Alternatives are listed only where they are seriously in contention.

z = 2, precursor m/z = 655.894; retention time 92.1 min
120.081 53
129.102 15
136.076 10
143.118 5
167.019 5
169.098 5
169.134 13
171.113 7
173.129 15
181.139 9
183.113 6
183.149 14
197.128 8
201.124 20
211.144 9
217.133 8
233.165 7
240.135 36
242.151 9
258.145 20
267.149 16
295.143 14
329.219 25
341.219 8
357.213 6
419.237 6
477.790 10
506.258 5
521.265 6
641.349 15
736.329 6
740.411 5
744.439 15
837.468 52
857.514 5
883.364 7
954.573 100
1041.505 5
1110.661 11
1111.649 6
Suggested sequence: VTGVPLSYLLSR[Label:13C(6)]
Confidence: secure, 99%
Elemental formula: C54[13C]6H101N15O17
Share of listed intensity explained: 56%
Bond coverage: 6 of 11
Measured neutral mass: 1309.773 Da
Order not shown by the fragments: V1-T2, S7-S11
Peaks accounted for: 181.139: y1 | 744.439: y6 | 857.514: y7 | 954.573: y8 | 477.790: y8++ | 1110.661: y10 | 201.124: b2 | 258.145: b3 | 357.213: b4 | 183.113: b2-H2O | 240.135: b3-H2O | 173.129: a2 | 329.219: a4 | 169.134: internal VP-CO | 183.149: internal PL-CO | 197.128: internal VP | 211.144: internal PL | 136.076: immonium Y

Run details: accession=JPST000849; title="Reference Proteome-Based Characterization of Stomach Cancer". Sample: Homo sapiens. The sample: strain: SNU-1; material: cells; health: stomach cancer; fraction: fraction 7. Digested with trypsin. The measurements used Q Exactive as the mass spectrometer and HCD for fragmentation.